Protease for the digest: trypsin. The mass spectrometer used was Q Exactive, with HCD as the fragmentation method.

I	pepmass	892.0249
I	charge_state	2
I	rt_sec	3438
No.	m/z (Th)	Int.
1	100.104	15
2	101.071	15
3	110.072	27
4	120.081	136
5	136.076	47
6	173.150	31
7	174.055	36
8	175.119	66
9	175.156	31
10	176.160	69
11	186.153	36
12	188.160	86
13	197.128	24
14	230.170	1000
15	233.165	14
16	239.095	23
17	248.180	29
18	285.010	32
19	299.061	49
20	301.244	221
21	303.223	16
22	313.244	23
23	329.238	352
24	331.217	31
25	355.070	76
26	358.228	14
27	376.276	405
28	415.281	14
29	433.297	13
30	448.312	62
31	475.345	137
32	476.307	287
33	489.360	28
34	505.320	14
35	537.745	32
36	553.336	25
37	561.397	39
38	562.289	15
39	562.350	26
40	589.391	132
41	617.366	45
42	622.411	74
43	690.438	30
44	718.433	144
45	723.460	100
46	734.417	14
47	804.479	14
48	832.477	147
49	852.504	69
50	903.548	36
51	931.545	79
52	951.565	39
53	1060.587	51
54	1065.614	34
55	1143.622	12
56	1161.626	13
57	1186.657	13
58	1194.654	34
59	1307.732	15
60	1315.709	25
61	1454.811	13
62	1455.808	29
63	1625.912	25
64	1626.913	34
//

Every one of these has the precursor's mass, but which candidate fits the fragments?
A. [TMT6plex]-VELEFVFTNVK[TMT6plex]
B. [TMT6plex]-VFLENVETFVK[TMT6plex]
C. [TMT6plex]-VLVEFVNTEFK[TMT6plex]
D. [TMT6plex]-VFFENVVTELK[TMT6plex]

[TMT6plex]-VFLENVETFVK[TMT6plex], listed as B. Number of matched b and y ions: 7 for A, 18 for B, 3 for C and 6 for D.

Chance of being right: 99%
Peak labels: 230.170 is whole tag | 376.276 is y1 | 329.238 is b1 | 476.307 is b2 | 301.244 is a1 | 832.477 is b5 | 718.433 is b4 | 475.345 is y2 | 120.081 is immonium F | 589.391 is b3 | 723.460 is y4 | 931.545 is b6 | 622.411 is y3 | 852.504 is y5 | 448.312 is a2 | 1060.587 is b7 | 561.397 is a3 | 951.565 is y6 | 903.548 is a6 | 1065.614 is y7 | 1194.654 is y8 | 690.438 is a4 | 1307.732 is y9 | 804.479 is a5 | 1161.626 is b8 | 1454.811 is y10 | 1143.622 is b8-H2O